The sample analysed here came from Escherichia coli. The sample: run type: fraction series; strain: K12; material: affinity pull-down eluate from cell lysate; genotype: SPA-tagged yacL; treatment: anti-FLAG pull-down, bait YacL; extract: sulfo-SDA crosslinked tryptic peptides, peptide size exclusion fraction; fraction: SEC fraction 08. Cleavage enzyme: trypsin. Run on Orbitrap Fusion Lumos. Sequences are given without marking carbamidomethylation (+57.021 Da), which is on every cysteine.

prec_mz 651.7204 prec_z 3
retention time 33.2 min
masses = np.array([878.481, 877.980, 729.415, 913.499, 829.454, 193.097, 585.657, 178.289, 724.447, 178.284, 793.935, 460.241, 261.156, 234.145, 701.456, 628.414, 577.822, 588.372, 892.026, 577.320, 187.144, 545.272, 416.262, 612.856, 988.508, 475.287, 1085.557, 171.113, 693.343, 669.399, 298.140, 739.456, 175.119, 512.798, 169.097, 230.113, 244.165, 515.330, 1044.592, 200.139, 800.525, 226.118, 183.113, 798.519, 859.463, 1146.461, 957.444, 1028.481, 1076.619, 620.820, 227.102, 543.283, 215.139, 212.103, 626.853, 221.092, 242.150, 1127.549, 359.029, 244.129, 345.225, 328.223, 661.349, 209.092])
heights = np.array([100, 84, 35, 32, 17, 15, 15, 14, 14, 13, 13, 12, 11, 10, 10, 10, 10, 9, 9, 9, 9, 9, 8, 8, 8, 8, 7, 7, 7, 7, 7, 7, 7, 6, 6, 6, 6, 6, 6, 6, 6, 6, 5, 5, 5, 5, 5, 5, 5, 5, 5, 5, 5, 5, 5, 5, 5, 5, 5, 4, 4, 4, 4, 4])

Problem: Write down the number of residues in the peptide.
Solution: A total of 18 residues.

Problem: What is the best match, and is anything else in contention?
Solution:
- GLAVRVQGKDEVILTLNK - firm, 99%

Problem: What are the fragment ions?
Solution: 261.16: y2; 475.29: y4; 588.37: y5; 701.46: y6; 800.53: y7; 1044.59: y9; 892.03: y16++; 171.11: b2; 242.15: b3; 724.45: b7; 512.80: b10++; 577.32: b11++; 626.85: b12++; 244.13: y2-NH3; 577.82: b11++ isotope

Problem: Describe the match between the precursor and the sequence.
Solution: Theoretical m/z 651.7212; mass error -1.3 ppm.

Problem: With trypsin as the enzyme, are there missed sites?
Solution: Uncut after R5 and K9; total 2.